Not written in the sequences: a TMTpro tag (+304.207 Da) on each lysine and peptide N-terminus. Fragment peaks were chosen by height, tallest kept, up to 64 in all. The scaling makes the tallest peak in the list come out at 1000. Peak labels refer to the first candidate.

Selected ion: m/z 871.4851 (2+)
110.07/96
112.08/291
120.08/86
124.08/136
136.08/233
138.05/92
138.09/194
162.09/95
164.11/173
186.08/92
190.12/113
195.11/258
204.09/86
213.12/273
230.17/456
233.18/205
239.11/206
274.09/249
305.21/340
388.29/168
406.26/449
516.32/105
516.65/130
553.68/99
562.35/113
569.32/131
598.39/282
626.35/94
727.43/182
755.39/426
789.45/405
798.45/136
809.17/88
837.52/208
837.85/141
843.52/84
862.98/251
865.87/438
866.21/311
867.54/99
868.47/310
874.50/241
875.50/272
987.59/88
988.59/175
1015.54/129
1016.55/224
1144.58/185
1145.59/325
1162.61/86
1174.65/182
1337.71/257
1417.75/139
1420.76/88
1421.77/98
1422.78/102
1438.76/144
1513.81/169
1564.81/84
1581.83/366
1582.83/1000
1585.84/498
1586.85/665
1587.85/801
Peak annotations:
  598.39 y2
  727.43 y3
  874.50 y4
  987.59 y5
  406.26 b1
  569.32 b2
  626.35 b3
  755.39 b4
  868.47 b5
  1015.54 b6
  1144.58 b7
  862.98 precursor-NH3++
  120.08 immonium F
  136.08 immonium Y
  305.21 tag ion
Ranking:
- TYGEIFEKF [firm]
Elemental formula: C71[13C]14H126N12[15N]4O22
Calculated monoisotopic mass: 1740.9584 Da
Bonds covered: 7 of 8
Species: Homo sapiens
Neutral mass: 1740.956 Da
Specificity: one end was not made by the enzyme

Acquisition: Species sampled: Homo sapiens. Conditions of this sample: strain: IPC-298; material: melanoma cells. Proteins were digested with trypsin. Instrument: Orbitrap Exploris 480; fragmentation: HCD.